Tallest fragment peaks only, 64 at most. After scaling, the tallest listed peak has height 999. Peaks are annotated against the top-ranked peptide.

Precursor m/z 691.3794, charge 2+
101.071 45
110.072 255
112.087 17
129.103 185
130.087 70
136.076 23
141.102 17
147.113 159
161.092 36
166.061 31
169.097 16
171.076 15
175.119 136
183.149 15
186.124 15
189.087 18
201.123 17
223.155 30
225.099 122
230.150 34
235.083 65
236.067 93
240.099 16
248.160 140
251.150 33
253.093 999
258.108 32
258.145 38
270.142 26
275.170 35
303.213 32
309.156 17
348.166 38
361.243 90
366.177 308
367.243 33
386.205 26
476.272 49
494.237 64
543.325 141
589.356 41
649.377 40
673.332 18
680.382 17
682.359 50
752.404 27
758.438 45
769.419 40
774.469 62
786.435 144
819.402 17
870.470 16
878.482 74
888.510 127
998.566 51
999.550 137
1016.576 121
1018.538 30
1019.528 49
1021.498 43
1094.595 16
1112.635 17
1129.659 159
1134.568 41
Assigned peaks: immonium Q = 101.071, immonium H = 110.072, y1-H2O = 129.103, y1-NH3 = 130.087, y1 = 147.113, internal GK = 186.124, internal HI-CO = 223.155, a2 = 225.099, y2-H2O = 230.150, b2-H2O = 235.083, y2 = 248.160, internal HI = 251.150, b2 = 253.093, b3-H2O = 348.166, y3 = 361.243, b3 = 366.177, y4 = 476.272, b4 = 494.237, y5 = 589.356, y7 = 774.469, y8 = 888.510, y9-H2O = 998.566, y9-NH3 = 999.550, y9 = 1016.576, b9 = 1021.498, y10-NH3 = 1112.635, y10 = 1129.659
Possible sequences:
* DHIQNGKLDLTK: 99%
Modifications: none; Calculated mass: 1380.7361 Da; Precursor error: +5.9 ppm; Explained intensity: 70%; Cleavages seen: 9 of 11; Protein: Nucleolar RNA helicase 2 (DDX21, Q9NR30); Neutral mass: 1380.744 Da

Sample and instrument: Organism: Homo sapiens. Sample details: material: cell line; strain: OVCAR5. Protease: trypsin. The experiment used HCD for fragmentation.